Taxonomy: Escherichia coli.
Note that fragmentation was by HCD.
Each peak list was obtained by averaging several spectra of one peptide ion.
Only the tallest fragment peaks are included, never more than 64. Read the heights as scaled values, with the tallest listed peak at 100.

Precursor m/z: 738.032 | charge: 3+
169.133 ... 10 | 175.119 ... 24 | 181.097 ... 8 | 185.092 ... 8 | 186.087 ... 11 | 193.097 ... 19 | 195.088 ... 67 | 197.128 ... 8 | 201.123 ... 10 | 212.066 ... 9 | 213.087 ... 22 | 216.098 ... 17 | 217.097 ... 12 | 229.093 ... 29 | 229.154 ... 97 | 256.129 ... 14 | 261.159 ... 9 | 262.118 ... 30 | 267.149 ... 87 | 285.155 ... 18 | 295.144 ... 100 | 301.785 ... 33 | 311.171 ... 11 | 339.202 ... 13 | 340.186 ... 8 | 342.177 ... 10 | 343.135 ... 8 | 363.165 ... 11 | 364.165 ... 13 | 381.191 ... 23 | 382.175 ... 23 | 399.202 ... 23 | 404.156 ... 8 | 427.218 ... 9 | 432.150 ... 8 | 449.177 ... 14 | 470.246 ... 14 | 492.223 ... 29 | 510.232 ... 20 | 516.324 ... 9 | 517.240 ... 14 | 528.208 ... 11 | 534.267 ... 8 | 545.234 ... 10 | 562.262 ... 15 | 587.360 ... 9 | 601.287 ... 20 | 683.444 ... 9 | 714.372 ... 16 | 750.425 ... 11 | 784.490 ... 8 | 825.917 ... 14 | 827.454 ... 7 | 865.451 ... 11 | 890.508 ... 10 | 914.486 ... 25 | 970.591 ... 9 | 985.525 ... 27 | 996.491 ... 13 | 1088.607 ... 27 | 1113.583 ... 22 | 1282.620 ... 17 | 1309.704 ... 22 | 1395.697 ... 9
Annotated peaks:
175.119  y1
470.246  y4
601.287  y5
714.372  y6
827.454  y7
914.486  y8
985.525  y9
1113.583  y10
1309.704  y12
825.917  y15^2
449.177  b4
562.262  b5
432.150  b4-NH3
545.234  b5-NH3
193.097  a2
534.267  a5
342.177  NNI internal
Proposed peptide: GYNNIPDEPVQASLIMGTHR
How sure: 99%
Not ruled out: none close
Modified residues: none; Intensity explained: 22%; Cleavages seen: 11 of 19; Organism: Escherichia coli; Residues the ladder does not order: G1-N4, P6-E8, P9-V10, G17-H19